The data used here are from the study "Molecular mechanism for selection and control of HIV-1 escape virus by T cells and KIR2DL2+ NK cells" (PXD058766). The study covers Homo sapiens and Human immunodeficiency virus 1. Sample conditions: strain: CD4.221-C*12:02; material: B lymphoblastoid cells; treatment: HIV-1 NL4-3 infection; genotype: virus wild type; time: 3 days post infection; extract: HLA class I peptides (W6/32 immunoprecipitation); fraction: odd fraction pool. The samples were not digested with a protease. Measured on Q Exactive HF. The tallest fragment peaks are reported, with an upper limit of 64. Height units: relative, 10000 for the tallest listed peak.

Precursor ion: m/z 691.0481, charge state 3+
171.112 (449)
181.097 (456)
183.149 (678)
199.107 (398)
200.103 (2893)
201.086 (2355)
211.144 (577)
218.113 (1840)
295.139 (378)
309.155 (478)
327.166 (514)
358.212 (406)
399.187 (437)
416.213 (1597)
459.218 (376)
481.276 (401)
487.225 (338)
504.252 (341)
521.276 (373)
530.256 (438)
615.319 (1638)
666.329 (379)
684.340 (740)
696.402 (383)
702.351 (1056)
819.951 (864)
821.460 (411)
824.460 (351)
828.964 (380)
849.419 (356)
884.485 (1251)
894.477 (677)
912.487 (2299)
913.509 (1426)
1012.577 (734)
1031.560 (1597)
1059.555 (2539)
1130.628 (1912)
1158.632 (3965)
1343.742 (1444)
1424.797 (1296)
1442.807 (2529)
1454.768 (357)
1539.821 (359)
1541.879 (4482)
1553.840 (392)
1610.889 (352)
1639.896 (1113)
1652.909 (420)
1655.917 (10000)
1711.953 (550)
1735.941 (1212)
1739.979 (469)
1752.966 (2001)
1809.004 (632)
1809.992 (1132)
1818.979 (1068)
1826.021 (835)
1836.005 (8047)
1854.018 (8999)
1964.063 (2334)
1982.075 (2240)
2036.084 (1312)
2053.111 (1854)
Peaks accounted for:
* 218.11 = y(2)
* 416.21 = y(4)
* 530.26 = y(5)
* 913.51 = y(9)
* 1012.58 = y(10)
* 487.23 = b(4)
* 615.32 = b(5)
* 702.35 = b(6)
* 912.49 = b(8)
* 1059.56 = b(9)
* 1158.63 = b(10)
* 1343.74 = b(12)
* 1442.81 = b(13)
* 1541.88 = b(14)
* 1655.92 = b(15)
* 1752.97 = b(16)
* 1854.02 = b(17)
* 1982.08 = b(18)
* 200.10 = y(2)-H2O
* 201.09 = y(2)-NH3
* 399.19 = y(4)-NH3
* 684.34 = b(6)-H2O
* 894.48 = b(8)-H2O
* 521.28 = b(9)-H2O++
* 1424.80 = b(13)-H2O
* 819.95 = b(15)-NH3++
* 1735.94 = b(16)-NH3
* 1836.01 = b(17)-H2O
* 1964.06 = b(18)-H2O
* 1031.56 = a(9)
* 1130.63 = a(10)
* 1826.02 = a(17)
* 171.11 = internal PT-CO
* 181.10 = internal PT-H2O
* 183.15 = internal PL-CO
* 199.11 = internal PT
* 211.14 = internal PL
* 309.16 = internal PTQ-H2O
* 327.17 = internal PTQ
* 358.21 = internal PLF
Top candidate: DRNTKSPLFVGKVVNPTQA [0.99]
PTMs: none
Elemental formula: C91H151N27O28
Share of listed intensity explained: 84%
Bond coverage: 13 of 18
From protein: Alpha-1-antiproteinase (SERPINA1, P34955)
Protein's organism: Bos taurus